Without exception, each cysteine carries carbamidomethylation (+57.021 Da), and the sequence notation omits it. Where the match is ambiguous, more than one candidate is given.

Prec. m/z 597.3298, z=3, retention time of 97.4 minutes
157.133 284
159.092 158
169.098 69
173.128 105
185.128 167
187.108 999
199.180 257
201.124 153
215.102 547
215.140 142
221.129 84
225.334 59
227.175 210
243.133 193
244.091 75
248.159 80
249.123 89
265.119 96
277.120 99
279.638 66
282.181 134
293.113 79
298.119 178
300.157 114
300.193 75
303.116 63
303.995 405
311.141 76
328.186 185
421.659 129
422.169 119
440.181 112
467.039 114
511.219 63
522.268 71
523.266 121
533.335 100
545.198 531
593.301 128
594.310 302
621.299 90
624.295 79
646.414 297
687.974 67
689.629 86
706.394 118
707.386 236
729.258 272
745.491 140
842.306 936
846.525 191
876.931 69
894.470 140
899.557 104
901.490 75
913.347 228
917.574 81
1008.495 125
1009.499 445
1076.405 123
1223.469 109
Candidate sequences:
- ISVMGGEQAATVLATITK - 90%
Explained intensity: 13%
Bond coverage: 8 of 17
Source protein: Methylcrotonoyl-CoA carboxylase beta chain, mitochondrial (mccc2, Q6NWI5)
Location: 473-490
Precursor neutral mass: 1788.968 Da
Interpreted peaks: 248.159 y2 +TK; 533.335 y5 +ATI; 646.414 y6 +L; 745.491 y7 +V; 846.525 y8 +T; 917.574 y9 +A; 201.124 b2 +IS; 300.193 b3 +V; 899.557 y9-18; 282.181 b3-18; 173.128 a2

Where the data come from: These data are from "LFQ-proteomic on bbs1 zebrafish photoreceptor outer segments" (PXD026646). Sample source (organism): Danio rerio. Digestion enzyme: trypsin. Spectra were recorded on Q Exactive HF using HCD fragmentation.